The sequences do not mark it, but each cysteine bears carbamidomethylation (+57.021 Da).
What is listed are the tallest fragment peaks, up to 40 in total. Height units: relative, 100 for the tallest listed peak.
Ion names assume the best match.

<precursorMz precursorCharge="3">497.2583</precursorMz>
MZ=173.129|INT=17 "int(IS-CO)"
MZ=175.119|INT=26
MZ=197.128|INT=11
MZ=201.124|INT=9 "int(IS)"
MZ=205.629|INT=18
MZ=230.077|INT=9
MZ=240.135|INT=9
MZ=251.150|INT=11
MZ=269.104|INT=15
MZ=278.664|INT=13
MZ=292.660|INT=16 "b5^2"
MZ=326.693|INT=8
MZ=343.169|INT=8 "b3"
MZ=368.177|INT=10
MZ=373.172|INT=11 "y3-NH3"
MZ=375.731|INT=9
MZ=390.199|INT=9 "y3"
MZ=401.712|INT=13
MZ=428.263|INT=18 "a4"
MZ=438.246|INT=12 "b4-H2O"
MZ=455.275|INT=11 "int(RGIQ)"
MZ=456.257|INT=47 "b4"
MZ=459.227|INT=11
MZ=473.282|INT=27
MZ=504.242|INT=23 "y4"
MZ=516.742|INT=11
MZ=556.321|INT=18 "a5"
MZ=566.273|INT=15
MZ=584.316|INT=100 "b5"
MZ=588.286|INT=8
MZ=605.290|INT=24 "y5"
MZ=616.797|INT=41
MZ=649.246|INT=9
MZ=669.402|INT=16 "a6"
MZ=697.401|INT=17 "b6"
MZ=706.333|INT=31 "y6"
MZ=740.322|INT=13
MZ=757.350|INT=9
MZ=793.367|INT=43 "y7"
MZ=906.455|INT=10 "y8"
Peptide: ERGIQISTTNQDK - 99%
Modified residues: none | Calculated monoisotopic mass: 1488.7532 Da | Precursor mass error: -0.1 ppm | Backbone bonds with an ion: 8 of 12 | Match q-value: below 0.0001 | Protein match: D-3-phosphoglycerate dehydrogenase (serA, Q5LN57) | Residues: 395-407 | Observed mass: 1488.753 Da

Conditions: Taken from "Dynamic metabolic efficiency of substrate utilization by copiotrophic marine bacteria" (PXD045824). The study covers Alteromonas macleodii and Ruegeria pomeroyi DSS-3. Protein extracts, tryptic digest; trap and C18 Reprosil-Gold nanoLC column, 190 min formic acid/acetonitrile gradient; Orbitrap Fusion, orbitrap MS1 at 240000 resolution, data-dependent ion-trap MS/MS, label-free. Sample conditions: strain: DSS-3; material: cells; medium: acetate. For digestion, trypsin was used. The peptides were measured on Orbitrap Fusion.